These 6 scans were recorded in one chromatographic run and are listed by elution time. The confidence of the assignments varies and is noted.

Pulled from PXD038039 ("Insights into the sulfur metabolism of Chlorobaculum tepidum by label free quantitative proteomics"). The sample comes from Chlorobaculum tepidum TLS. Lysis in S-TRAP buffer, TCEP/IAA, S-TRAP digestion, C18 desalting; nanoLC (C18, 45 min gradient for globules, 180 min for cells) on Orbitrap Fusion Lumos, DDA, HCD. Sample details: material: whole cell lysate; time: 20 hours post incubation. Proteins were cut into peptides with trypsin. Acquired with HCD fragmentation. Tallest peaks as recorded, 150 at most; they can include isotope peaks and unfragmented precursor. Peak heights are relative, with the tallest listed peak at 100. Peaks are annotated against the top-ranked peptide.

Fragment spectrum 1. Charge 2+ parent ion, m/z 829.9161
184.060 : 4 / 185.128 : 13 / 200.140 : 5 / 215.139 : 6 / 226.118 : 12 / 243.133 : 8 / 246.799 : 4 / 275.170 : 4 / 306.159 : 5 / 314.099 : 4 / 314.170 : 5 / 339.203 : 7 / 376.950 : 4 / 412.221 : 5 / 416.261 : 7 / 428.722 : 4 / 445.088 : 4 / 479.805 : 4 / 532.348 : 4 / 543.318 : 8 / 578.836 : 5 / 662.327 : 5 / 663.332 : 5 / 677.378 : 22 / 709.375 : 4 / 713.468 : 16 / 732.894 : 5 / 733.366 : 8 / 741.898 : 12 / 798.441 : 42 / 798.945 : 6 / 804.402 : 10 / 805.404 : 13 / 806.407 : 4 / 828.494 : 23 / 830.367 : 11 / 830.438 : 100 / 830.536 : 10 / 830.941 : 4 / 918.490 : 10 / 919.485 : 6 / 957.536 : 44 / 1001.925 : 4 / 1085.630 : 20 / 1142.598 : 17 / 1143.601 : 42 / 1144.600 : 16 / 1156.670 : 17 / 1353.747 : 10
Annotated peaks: y2 at 306.159, y6 at 662.327, y7 at 733.366, y8 at 804.402, y11 at 1142.598, b2 at 185.128, b3 at 314.170, y6 iso1 at 663.332, y8 iso1 at 805.404, y8 iso2 at 806.407, y11 iso1 at 1143.601, y11 iso2 at 1144.600
ID: AIESDPQLAAAGVEMR selected as M+1
P(correct): 0.90
Calculated monoisotopic mass: 1656.8141 Da
Matched intensity: 23%
Bond coverage: 7 of 15
Observed mass: 1657.818 Da (M+1 peak)
Stretches of unproven order: A1-I2, S4-D5, P6-L8, A11-E14, M15-R16

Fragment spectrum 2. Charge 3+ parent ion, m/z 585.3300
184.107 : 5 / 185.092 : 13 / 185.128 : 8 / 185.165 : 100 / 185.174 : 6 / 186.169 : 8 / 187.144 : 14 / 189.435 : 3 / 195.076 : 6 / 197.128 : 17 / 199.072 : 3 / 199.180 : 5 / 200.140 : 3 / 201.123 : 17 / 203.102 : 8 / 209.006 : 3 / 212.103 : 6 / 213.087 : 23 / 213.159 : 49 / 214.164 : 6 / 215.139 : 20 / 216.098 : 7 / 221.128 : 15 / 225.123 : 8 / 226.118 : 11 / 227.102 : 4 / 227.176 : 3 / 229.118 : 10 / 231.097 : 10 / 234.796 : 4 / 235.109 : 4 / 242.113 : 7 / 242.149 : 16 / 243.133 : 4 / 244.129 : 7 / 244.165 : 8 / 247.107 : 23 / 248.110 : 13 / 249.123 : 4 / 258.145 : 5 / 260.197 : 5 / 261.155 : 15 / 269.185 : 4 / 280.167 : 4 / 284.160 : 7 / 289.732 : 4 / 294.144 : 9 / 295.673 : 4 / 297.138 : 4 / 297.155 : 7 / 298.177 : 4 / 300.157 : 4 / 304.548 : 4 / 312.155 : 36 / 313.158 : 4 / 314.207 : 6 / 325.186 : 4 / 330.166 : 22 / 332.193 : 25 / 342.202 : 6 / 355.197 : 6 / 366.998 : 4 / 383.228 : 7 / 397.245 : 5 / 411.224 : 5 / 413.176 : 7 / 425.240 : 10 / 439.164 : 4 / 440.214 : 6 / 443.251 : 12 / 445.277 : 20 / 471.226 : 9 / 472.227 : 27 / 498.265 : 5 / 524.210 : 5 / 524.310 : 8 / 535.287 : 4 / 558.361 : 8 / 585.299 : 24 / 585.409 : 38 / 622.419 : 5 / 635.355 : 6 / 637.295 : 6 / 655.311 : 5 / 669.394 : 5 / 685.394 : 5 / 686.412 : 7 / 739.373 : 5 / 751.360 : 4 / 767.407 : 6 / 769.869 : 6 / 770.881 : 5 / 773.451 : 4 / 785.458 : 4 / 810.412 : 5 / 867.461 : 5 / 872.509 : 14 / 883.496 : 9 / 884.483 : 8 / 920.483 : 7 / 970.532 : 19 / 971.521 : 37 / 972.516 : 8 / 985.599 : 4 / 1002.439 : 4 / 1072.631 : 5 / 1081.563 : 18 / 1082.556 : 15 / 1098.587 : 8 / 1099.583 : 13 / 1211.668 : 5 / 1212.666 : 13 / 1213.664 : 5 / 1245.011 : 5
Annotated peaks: y2 at 261.155, y3 at 332.193, y4 at 445.277, y5 at 558.361, y8 at 884.483, y9 at 971.521, y10 at 1099.583, y11 at 1212.666, b2 at 213.159, b3 at 342.202, b4 at 443.251, y2-NH3 at 244.129, y6-NH3 at 669.394, y8-NH3 at 867.461, y10-H2O at 1081.563, b4-H2O at 425.240, b5-H2O at 524.310, a2 at 185.165, a3 at 314.207, internal-VET-H2O at 312.155, internal-VET at 330.166, internal-N(-nh3)TQL at 440.214, a2 iso1 at 186.169, b2 iso1 at 214.164, internal-VET-H2O iso1 at 313.158, y9 iso1 at 972.516, y11 iso1 at 1213.664
ID: IVETVLQSN(-nh3)TQLIANK
P(correct): 0.65
Next best: IVETVLQSNTQ(-nh3)LIANK (0.05)
The peaks do not settle the modification site.
Observed mass: 1752.968 Da

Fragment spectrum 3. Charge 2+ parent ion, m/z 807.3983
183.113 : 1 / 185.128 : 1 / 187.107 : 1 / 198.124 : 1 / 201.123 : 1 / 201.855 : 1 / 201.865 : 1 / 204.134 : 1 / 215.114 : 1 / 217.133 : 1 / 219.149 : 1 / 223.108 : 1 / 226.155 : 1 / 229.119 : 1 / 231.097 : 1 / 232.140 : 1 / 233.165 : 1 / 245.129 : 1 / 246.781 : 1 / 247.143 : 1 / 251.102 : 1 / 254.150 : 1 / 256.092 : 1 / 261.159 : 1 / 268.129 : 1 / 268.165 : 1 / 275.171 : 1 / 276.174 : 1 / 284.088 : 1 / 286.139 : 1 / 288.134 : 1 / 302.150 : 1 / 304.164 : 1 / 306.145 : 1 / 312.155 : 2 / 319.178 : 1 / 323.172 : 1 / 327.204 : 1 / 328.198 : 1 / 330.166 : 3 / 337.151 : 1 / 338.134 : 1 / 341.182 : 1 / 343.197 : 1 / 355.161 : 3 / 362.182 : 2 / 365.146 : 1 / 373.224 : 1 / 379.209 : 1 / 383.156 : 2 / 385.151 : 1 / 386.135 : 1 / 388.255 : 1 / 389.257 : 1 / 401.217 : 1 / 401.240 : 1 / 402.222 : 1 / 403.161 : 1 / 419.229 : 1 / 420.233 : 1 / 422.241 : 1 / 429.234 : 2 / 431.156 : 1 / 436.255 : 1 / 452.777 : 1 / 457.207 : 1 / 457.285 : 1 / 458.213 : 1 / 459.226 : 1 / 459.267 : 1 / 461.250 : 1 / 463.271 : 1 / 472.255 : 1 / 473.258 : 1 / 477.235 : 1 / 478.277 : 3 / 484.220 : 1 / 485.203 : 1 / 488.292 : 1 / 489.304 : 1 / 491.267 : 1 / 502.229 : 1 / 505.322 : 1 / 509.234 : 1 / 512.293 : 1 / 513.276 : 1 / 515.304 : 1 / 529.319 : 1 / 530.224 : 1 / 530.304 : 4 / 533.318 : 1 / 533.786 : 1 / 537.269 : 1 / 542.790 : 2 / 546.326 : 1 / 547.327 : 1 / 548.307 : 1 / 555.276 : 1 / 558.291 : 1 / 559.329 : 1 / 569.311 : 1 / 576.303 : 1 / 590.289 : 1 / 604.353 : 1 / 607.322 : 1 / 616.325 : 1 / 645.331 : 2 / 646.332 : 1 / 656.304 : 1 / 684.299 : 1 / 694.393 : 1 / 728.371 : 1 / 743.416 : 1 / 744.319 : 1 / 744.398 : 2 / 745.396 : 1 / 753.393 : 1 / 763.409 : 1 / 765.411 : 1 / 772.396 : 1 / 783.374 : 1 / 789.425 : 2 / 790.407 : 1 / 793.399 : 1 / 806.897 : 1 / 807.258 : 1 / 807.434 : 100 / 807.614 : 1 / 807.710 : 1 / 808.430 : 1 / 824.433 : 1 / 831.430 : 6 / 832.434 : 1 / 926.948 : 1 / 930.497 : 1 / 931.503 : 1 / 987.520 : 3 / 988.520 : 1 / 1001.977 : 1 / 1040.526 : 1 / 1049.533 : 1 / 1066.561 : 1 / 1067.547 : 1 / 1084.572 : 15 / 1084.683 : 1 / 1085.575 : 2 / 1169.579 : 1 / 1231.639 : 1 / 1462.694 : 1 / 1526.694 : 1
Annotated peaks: y5 at 459.267, y6 at 530.304, y7 at 645.331, y8 at 744.398, y9 at 831.430, y10 at 930.497, y11 at 987.520, y12 at 1084.572, y12++ at 542.790, y13 at 1231.639, y13++ at 616.325, b4 at 383.156, b5 at 530.224, b7 at 684.299, b8 at 783.374, y3-NH3 at 328.198, y6-NH3 at 513.276, y12-H2O at 1066.561, y12-NH3 at 1067.547, y12-H2O++ at 533.786, y13-H2O++ at 607.322, b4-H2O at 365.146, a4 at 355.161, a5 at 502.229, a7 at 656.304, internal-VS at 187.107, internal-FP-CO at 217.133, internal-FP at 245.129, internal-PGV at 254.150, internal-D(-h2o)GE at 284.088, internal-VDA at 286.139, internal-FPG at 302.150, internal-PGVS at 341.182, internal-GVSV at 343.197, internal-FPGV at 401.217, internal-D(-h2o)GEF at 431.156, internal-PGVSVD at 555.276, y7 iso1 at 646.332, y8 iso1 at 745.396, y9 iso1 at 832.434, y10 iso1 at 931.503, y11 iso1 at 988.520, y12 iso1 at 1085.575
ID: VD(-h2o)GEFPGVSVDAGGGLR
P(correct): 0.60
Next best: VDGE(-h2o)FPGVSVDAGGGLR (0.30)
The peaks do not settle the modification site.
Observed mass: 1612.782 Da

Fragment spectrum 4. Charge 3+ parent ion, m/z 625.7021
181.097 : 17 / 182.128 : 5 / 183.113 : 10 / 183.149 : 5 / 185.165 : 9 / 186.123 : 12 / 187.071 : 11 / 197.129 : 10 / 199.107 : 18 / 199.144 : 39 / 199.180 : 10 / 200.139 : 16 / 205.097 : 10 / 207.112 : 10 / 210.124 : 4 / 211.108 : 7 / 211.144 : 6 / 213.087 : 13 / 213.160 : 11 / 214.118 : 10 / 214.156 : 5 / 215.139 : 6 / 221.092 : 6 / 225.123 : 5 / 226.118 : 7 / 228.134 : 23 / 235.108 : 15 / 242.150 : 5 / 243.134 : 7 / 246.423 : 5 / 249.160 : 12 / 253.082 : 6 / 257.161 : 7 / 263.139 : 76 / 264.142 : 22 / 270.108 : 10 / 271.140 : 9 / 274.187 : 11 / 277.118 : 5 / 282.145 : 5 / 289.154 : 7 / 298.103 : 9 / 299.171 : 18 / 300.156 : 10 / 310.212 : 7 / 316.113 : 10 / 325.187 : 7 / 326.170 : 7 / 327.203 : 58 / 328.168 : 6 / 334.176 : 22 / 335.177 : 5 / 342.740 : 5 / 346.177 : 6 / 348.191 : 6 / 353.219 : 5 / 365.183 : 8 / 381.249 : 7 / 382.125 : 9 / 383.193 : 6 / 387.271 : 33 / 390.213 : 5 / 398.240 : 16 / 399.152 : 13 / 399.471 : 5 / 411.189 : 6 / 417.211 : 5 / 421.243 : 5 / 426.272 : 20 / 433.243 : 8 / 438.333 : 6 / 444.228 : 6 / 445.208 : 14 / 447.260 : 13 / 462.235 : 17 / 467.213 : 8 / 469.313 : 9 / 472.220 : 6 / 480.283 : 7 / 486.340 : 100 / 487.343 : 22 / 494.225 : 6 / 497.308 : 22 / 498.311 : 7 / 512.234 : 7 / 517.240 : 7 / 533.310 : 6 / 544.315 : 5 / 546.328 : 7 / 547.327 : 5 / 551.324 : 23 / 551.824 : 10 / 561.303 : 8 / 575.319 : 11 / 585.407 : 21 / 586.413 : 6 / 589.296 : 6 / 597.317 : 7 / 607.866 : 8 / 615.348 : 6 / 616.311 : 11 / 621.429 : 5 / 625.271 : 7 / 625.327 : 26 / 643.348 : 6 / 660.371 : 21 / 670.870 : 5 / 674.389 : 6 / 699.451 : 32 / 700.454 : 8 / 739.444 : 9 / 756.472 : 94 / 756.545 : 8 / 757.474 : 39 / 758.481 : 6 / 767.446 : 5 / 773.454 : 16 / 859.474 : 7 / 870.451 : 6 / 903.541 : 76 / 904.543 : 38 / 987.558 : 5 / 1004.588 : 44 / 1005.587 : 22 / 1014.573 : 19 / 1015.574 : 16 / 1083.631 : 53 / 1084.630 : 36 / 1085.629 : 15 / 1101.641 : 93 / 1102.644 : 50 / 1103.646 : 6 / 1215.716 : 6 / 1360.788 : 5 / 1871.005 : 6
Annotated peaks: y2 at 274.187, y3 at 387.271, y4 at 486.340, y5 at 585.407, y6 at 699.451, y7 at 756.472, y8 at 903.541, y9 at 1004.588, y10 at 1101.641, y10++ at 551.324, y11++ at 607.866, b2 at 199.144, b3 at 327.203, b4 at 426.272, b5 at 497.308, b6 at 660.371, b7 at 773.454, y2-NH3 at 257.161, y4-NH3 at 469.313, y7-NH3 at 739.444, y9-NH3 at 987.558, y10-H2O at 1083.631, b5-NH3 at 480.283, b6-NH3 at 643.348, internal-PT-H2O at 181.097, internal-LP-CO at 183.149, internal-VI-CO at 185.165, internal-NV-CO at 186.123, internal-PT at 199.107, internal-VQ-CO at 200.139, internal-FG at 205.097, internal-AY-CO at 207.112, internal-LP at 211.144, internal-VI at 213.160, internal-NV at 214.118, internal-VQ at 228.134, internal-AY at 235.108, internal-GNV at 271.140, internal-QVA at 299.171, internal-PTF-H2O at 328.168, internal-VAY at 334.176, internal-PTF at 346.177, internal-AYL at 348.191, internal-VQVA at 398.240, internal-VAYL at 447.260, internal-QVAY at 462.235, internal-PTFGN at 517.240, internal-PTFGNV at 616.311, internal-VAY iso1 at 335.177, y4 iso1 at 487.343, b5 iso1 at 498.311, y10++ iso1 at 551.824, y5 iso1 at 586.413, y6 iso1 at 700.454, y7 iso1 at 757.474, y7 iso2 at 758.481, y8 iso1 at 904.543, y9 iso1 at 1005.587, y10-H2O iso1 at 1084.630, y10-H2O iso2 at 1085.629, y10 iso1 at 1102.644, y10 iso2 at 1103.646
ID: VVQVAYLPTFGNVVIVR selected as M+1
P(correct): 0.99
Calculated monoisotopic mass: 1873.0826 Da
Matched intensity: 68%
Bond coverage: 14 of 16
Observed mass: 1874.084 Da (M+1 peak)
Stretches of unproven order: V16-R17

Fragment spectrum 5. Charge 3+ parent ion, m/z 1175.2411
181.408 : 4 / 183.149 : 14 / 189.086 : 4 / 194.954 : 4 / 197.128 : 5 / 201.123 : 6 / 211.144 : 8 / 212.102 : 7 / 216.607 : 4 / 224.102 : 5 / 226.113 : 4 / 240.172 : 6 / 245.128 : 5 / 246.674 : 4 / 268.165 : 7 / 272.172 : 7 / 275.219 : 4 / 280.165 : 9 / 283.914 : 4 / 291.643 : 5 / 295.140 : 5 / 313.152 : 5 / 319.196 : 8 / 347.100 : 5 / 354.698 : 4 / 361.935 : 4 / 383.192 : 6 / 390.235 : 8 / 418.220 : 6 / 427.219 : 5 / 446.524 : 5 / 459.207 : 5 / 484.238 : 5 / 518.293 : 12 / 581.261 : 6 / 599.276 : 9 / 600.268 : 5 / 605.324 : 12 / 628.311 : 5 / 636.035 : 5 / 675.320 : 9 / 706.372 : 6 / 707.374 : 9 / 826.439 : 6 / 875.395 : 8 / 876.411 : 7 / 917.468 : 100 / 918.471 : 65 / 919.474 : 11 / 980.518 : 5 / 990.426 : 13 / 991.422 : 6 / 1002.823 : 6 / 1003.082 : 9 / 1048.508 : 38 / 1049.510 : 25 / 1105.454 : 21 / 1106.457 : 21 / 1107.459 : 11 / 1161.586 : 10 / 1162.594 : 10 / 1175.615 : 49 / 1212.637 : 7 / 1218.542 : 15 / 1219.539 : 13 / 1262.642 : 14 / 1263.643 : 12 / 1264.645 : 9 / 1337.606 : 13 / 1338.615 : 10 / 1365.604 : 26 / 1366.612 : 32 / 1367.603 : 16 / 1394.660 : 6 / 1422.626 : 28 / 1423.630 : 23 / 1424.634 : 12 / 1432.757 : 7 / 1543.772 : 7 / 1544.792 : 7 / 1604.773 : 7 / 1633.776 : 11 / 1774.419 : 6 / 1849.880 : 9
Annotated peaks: y3 at 319.196, y4 at 390.235, y6 at 518.293, y7 at 605.324, y8 at 706.372, y10 at 917.468, y11 at 1048.508, y12 at 1161.586, y13 at 1262.642, y15 at 1432.757, b3 at 418.220, b5 at 675.320, b7 at 875.395, b8 at 990.426, b9 at 1105.454, b10 at 1218.542, b11 at 1365.604, b12 at 1422.626, y2-NH3 at 201.123, y16-H2O at 1543.772, a11 at 1337.606, internal-PL-CO at 183.149, internal-TS at 189.086, internal-PL at 211.144, internal-PN at 212.102, internal-GPL at 268.165, internal-PNT-H2O at 295.140, internal-PNT at 313.152, internal-PLSE at 427.219, internal-SEIE at 459.207, y8 iso1 at 707.374, y10 iso1 at 918.471, y10 iso2 at 919.474, b8 iso1 at 991.422, y11 iso1 at 1049.510, b9 iso1 at 1106.457, b9 iso2 at 1107.459, y12 iso1 at 1162.594, b10 iso1 at 1219.539, y13 iso1 at 1263.643, y13 iso2 at 1264.645, a11 iso1 at 1338.615, b11 iso1 at 1366.612, b12 iso1 at 1423.630, b12 iso2 at 1424.634
ID: FNREQAEDDLFGPLSEIEGLTLMPNTSGAATAK selected as M+1
P(correct): 0.99
Calculated monoisotopic mass: 3521.6984 Da
Matched intensity: 71%
Bond coverage: 18 of 32
Observed mass: 3522.701 Da (M+1 peak)
Stretches of unproven order: F1-R3, E4-Q5, A6-E7, P13-E18, G19-L20, P24-N25, G28-A29, T31-K33

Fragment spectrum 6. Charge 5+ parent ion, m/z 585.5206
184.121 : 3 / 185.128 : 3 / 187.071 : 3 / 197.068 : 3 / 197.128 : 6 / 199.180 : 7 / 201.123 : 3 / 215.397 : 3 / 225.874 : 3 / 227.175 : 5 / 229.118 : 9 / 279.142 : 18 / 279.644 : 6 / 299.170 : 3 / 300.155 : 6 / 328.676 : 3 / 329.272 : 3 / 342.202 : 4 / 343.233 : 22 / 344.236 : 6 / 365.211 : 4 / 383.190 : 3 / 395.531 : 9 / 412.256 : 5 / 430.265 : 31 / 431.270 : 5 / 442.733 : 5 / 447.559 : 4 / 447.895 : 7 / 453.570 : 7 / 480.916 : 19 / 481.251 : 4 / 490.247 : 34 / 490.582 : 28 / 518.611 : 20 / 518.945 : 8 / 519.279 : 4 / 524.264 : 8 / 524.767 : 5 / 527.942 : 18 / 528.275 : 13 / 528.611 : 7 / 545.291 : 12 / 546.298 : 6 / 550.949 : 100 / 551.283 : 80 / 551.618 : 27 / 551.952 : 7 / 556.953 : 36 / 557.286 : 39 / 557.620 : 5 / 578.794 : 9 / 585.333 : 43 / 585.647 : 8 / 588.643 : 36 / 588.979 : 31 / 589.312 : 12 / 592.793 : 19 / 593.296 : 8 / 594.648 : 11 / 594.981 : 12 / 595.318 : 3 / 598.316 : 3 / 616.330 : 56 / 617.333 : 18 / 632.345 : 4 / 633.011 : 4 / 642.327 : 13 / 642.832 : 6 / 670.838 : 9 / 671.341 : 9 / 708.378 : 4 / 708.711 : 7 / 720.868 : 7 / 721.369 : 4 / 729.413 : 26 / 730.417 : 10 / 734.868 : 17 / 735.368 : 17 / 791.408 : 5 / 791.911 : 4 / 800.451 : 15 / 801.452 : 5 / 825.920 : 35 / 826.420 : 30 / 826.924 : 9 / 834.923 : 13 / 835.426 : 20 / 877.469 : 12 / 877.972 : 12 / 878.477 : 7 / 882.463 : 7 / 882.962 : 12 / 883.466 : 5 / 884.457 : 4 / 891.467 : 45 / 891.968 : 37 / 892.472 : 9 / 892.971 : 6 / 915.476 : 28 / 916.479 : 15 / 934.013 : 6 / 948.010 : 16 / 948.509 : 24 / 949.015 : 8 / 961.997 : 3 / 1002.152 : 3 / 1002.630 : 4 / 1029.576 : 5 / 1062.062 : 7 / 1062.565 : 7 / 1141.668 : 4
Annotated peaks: y3 at 343.233, y4 at 430.265, y5 at 545.291, y6 at 616.330, y7 at 729.413, y7++ at 365.211, y8 at 800.451, y9 at 915.476, b4++ at 279.142, b5++ at 328.676, b7 at 884.457, b7++ at 442.733, b8++ at 524.264, b9++ at 592.793, b9+++ at 395.531, b10++ at 642.327, b11++ at 670.838, b11+++ at 447.559, b12++ at 734.868, b12+++ at 490.247, b13++ at 791.408, b13+++ at 527.942, b14++ at 834.923, b14+++ at 556.953, b15++ at 891.467, b15+++ at 594.648, b16++ at 948.010, b16+++ at 632.345, b18++ at 1062.062, b18+++ at 708.378, y4-H2O at 412.256, y6-H2O at 598.316, y6-NH3++ at 300.155, b14-H2O++ at 825.920, b15-H2O++ at 882.463, internal-AL at 185.128, internal-DA at 187.071, internal-PV at 197.128, internal-LL-CO at 199.180, internal-IS at 201.123, internal-LL at 227.175, internal-VE at 229.118, internal-GQI at 299.170, internal-LID at 342.202, b4++ iso1 at 279.644, y3 iso1 at 344.236, y4 iso1 at 431.270, b11+++ iso1 at 447.895, b12+++ iso1 at 490.582, b8++ iso1 at 524.767, b13+++ iso1 at 528.275, b13+++ iso2 at 528.611, y5 iso1 at 546.298, b14+++ iso1 at 557.286, b14+++ iso2 at 557.620, b9++ iso1 at 593.296, b15+++ iso1 at 594.981, b15+++ iso2 at 595.318, y6 iso1 at 617.333, b10++ iso1 at 642.832, b11++ iso1 at 671.341, b18+++ iso1 at 708.711, y7 iso1 at 730.417, b12++ iso1 at 735.368, b13++ iso1 at 791.911, y8 iso1 at 801.452, b14-H2O++ iso1 at 826.420, b14-H2O++ iso2 at 826.924, b14++ iso1 at 835.426, b15-H2O++ iso1 at 882.962, b15-H2O++ iso2 at 883.466, b15++ iso1 at 891.968, b15++ iso2 at 892.472, b15++ iso3 at 892.971, y9 iso1 at 916.479, b16++ iso1 at 948.509, b16++ iso2 at 949.015, b18++ iso1 at 1062.565
ID: RREDVVEYHVGQISLLIDALADSPVK selected as M+1
P(correct): 0.99
Calculated monoisotopic mass: 2921.5611 Da
Matched intensity: 67%
Bond coverage: 19 of 25
Observed mass: 2922.567 Da (M+1 peak)
Stretches of unproven order: R1-D4, V6-E7, P24-K26